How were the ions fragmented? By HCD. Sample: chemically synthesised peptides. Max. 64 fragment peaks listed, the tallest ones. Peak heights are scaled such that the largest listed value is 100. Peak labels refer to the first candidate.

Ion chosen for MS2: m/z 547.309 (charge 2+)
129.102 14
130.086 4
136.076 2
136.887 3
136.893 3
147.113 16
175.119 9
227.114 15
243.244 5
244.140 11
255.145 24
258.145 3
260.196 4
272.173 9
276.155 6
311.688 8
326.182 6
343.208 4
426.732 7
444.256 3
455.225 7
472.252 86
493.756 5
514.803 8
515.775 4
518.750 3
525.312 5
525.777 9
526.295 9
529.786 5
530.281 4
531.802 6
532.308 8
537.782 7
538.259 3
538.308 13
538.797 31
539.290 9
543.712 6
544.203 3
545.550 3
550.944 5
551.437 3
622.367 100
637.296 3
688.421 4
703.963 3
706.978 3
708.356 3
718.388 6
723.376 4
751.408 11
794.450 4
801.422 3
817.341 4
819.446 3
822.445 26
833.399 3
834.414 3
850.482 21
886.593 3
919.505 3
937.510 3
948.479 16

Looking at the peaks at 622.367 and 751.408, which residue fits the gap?
The gap equals 129.041 and corresponds to glutamate (E), which has a residue mass of 129.043.

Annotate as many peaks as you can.
- 175.119: y1
- 227.114: b2-NH3
- 244.140: b2
- 255.145: y2-NH3
- 272.173: y2
- 276.155: b5-H2O²⁺
- 311.688: y6²⁺
- 326.182: b3-NH3
- 343.208: b3
- 444.256: a4
- 455.225: b4-NH3
- 472.252: b4
- 525.312: y5
- 538.308: parent-H2O²⁺
- 538.797: parent-NH3²⁺
- 622.367: y6
- 723.376: b7
- 751.408: y7
- 794.450: a8
- 822.445: b8
- 850.482: y8
- 919.505: b9

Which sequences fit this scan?
SRVEPPGVPR
Confidence: 99%

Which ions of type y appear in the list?
y1, y2, y5, y6, y7 and y8.

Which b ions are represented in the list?
b2, b3, b4, b7, b8 and b9.

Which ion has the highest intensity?
m/z 622.367 is identified as y6, representing the last 6 residues (PPGVPR), charge 1+.

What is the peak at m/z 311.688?
m/z 311.688 is identified as y6²⁺, representing the last 6 residues (PPGVPR), charge 2+.